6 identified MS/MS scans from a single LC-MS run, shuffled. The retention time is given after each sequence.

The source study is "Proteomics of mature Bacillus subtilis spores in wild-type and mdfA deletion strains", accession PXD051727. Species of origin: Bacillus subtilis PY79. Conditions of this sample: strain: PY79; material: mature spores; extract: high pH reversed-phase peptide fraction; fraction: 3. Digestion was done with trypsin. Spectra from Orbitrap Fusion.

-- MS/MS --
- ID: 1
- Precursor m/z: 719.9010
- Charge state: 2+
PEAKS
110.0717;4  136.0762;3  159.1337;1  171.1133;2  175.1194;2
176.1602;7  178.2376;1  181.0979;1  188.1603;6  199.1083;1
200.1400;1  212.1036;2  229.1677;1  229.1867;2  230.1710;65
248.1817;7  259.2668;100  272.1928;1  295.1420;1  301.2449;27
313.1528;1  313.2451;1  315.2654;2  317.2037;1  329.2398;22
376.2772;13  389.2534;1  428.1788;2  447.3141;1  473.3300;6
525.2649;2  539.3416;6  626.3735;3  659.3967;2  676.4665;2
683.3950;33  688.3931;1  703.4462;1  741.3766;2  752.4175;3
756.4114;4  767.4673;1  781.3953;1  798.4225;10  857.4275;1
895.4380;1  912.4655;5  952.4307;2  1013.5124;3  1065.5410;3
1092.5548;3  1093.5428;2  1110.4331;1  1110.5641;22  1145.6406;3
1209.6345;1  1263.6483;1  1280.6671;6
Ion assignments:
376.2772,y1 +K[TMT6plex]
539.3416,y2 +Y
626.3735,y3 +S
683.3950,y4 +G
798.4225,y5 +N[Deamidated]
912.4655,y6 +N
1013.5124,y7 +T
1110.5641,y8 +P
329.2398,b1 +[TMT6plex]-V
756.4114,b5
781.3953,y5-NH3
895.4380,y6-NH3
1092.5548,y8-H2O
1093.5428,y8-NH3
301.2449,a1
295.1420,internal PTN-H2O
313.1528,internal PTN
428.1788,internal PTNN[Deamidated]
136.0762,immonium Y
230.1710,whole tag
Peptide: [TMT6plex]-VPTNN[Deamidated]GSYK[TMT6plex] (firm)
RT: 34.9 min

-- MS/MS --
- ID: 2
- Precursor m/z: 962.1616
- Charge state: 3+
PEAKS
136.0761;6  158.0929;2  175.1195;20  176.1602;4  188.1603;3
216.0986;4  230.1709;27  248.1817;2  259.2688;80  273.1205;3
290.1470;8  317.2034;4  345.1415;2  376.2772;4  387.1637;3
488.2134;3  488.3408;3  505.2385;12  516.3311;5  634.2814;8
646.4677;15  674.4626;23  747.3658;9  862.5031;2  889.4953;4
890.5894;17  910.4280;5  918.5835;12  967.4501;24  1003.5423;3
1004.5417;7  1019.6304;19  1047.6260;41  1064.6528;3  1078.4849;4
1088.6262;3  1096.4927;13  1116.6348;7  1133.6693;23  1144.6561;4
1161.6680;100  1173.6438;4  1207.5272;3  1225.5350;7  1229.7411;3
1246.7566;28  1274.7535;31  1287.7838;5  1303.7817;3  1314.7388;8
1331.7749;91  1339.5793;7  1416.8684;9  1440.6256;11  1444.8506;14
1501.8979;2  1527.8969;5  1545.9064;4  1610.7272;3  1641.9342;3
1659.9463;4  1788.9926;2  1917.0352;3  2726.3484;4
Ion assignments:
175.1195,y1 +R
290.1470,y2 +D
505.2385,y4 +TN
634.2814,y5 +E
747.3658,y6 +I
910.4280,y7 +Y
967.4501,y8 +G
1096.4927,y9 +E
1225.5350,y10 +E
1339.5793,y11 +N
1440.6256,y12 +T
1610.7272,y14 +GI
317.2034,b1 +[TMT6plex]-S
674.4626,b2 +K[TMT6plex]
918.5835,b4 +PF
1047.6260,b5 +E
1161.6680,b6 +N
1274.7535,b7 +L
1331.7749,b8 +G
1444.8506,b9 +I
1545.9064,b10 +T
1659.9463,b11 +N
1788.9926,b12 +E
158.0929,y1-NH3
273.1205,y2-NH3
387.1637,y3-NH3
488.2134,y4-NH3
1078.4849,y9-H2O
1207.5272,y10-H2O
1314.7388,b8-NH3
1527.8969,b10-H2O
1641.9342,b11-H2O
646.4677,a2
890.5894,a4
1019.6304,a5
1133.6693,a6
1246.7566,a7
1303.7817,a8
1416.8684,a9
216.0986,internal TN
345.1415,internal TNE
136.0761,immonium Y
230.1709,whole tag
Peptide: [TMT6plex]-SK[TMT6plex]PFENLGITNEEGYIETNDR (firm)
RT: 77.2 min

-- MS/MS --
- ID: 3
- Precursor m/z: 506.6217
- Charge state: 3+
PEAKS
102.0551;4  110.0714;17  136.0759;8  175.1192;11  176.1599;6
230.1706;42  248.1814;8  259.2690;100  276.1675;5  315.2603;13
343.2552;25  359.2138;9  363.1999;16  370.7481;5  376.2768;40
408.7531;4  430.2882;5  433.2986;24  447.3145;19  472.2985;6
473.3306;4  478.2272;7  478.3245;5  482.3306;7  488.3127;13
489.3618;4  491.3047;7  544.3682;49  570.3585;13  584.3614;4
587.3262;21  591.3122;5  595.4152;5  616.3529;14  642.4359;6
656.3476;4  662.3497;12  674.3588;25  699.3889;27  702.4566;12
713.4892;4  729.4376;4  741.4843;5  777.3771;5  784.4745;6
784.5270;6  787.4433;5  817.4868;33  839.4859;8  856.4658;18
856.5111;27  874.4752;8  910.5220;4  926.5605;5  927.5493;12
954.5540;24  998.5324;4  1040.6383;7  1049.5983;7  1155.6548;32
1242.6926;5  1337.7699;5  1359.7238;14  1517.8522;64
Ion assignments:
175.1192,y1 +R
276.1675,y2 +T
363.1999,y3 +S
478.2272,y4 +N[Deamidated]
591.3122,y5 +L
662.3497,y6 +A
777.3771,y7 +D
343.2552,b1 +[TMT6plex]-L
741.4843,b4 +RIE
856.5111,b5 +D
927.5493,b6 +A
1040.6383,b7 +L
1155.6548,b8 +N[Deamidated]
1242.6926,b9 +S
482.3306,b2-NH3
595.4152,b3-NH3
839.4859,b5-NH3
910.5220,b6-NH3
315.2603,a1
713.4892,a4
1517.8522,parent
102.0551,immonium E
230.1706,whole tag
Peptide: [TMT6plex]-LRIEDALN[Deamidated]STR (firm)
RT: 58.4 min

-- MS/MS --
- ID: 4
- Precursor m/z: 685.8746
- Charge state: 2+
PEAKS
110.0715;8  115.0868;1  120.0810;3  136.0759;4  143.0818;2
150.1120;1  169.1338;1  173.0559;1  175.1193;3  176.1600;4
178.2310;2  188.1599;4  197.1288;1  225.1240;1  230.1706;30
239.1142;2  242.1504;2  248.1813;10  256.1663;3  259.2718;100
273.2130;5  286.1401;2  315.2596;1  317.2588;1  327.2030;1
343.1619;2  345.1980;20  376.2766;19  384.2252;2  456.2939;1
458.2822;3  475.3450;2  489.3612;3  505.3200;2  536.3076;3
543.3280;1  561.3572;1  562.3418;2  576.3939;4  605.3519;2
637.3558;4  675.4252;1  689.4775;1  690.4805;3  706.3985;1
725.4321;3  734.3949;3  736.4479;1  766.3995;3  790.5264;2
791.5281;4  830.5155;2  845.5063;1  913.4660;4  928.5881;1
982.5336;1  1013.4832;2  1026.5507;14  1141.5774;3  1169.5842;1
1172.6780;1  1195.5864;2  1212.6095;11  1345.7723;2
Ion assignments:
376.2766,y1 +K[TMT6plex]
536.3076,y2 +C[Carbamidomethyl]
637.3558,y3 +T
766.3995,y4 +E
913.4660,y5 +F
1026.5507,y6 +L
345.1980,b1 +[TMT6plex]-N[Deamidated]
458.2822,b2 +L
605.3519,b3 +F
734.3949,b4 +E
706.3985,a4
120.0810,immonium F
230.1706,whole tag
Peptide: [TMT6plex]-N[Deamidated]LFETC[Carbamidomethyl]K[TMT6plex] (firm)
RT: 54.9 min

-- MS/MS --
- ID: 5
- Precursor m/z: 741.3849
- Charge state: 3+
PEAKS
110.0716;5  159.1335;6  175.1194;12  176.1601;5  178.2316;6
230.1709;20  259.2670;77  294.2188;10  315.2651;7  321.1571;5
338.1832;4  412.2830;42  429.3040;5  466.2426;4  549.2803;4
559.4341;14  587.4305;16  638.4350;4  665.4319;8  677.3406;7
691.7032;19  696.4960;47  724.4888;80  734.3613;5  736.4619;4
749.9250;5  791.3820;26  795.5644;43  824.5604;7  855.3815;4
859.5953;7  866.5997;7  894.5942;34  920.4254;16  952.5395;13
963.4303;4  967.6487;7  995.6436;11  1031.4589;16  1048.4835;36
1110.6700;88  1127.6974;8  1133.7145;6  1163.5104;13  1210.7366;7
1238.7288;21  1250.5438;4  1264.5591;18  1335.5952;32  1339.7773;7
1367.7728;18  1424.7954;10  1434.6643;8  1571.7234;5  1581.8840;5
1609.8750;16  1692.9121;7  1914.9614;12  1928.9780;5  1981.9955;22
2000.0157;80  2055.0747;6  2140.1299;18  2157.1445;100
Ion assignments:
175.1194,y1 +R
338.1832,y2 +Y
466.2426,y3 +Q
855.3815,y7
587.4305,b1 +[TMT6plex]-K[TMT6plex]
294.2188,b1(2+)
724.4888,b2 +H
412.2830,b3(2+) +V
894.5942,b4 +A
995.6436,b5 +T
1110.6700,b6 +N[Deamidated]
1238.7288,b7 +Q
1367.7728,b8 +E
1424.7954,b9 +G
1609.8750,b11 +GQ
321.1571,y2-NH3
549.2803,y4-CH4SO
677.3406,y5-CH4SO
734.3613,y6-CH4SO
791.3820,y7-CH4SO
920.4254,y8-CH4SO
1048.4835,y9-CH4SO
1163.5104,y10-CH4SO
1264.5591,y11-CH4SO
1335.5952,y12-CH4SO
1434.6643,y13-CH4SO
1571.7234,y14-CH4SO
1692.9121,b12-CH4SO
559.4341,a1
696.4960,a2
795.5644,a3
866.5997,a4
967.6487,a5
1210.7366,a7
1339.7773,a8
1581.8840,a11
110.0716,immonium H
230.1709,whole tag
Peptide: [TMT6plex]-K[TMT6plex]HVATN[Deamidated]QEGGQM[Oxidation]QYR (good); or [TMT6plex]-K[TMT6plex]HVATNQ[Deamidated]EGGQM[Oxidation]QYR (speculative)
RT: 17.8 min

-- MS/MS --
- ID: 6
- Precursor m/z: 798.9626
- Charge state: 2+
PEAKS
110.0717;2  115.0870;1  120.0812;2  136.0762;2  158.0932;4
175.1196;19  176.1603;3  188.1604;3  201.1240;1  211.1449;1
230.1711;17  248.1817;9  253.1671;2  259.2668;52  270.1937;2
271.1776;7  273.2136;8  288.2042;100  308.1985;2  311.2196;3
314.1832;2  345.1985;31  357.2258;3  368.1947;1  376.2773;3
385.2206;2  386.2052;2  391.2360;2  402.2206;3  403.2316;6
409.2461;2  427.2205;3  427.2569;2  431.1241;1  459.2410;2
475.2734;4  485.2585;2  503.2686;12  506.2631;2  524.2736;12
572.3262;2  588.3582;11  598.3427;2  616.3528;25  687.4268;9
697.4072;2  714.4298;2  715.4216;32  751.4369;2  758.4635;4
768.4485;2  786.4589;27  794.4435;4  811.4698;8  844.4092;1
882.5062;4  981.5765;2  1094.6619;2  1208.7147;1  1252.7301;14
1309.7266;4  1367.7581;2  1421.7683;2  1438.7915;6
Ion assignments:
175.1196,y1 +R
288.2042,y2 +L
403.2316,y3 +N[Deamidated]
811.4698,y7
882.5062,y8 +A
981.5765,y9 +V
1094.6619,y10 +L
1252.7301,y12 +GT
345.1985,b1 +[TMT6plex]-N[Deamidated]
402.2206,b2 +G
503.2686,b3 +T
616.3528,b4 +L
715.4216,b5 +V
786.4589,b6 +A
1309.7266,b11
158.0932,y1-NH3
270.1937,y2-H2O
271.1776,y2-NH3
385.2206,y3-H2O
386.2052,y3-NH3
794.4435,y7-NH3
485.2585,b3-H2O
598.3427,b4-H2O
697.4072,b5-H2O
768.4485,b6-H2O
475.2734,a3
588.3582,a4
687.4268,a5
758.4635,a6
211.1449,internal PL
308.1985,internal PPL
409.2461,internal PPLT
427.2205,internal PLTN[Deamidated]
524.2736,internal PPLTN[Deamidated]
230.1711,whole tag
Peptide: [TMT6plex]-N[Deamidated]GTLVAPPLTN[Deamidated]LR (firm)
RT: 70.3 min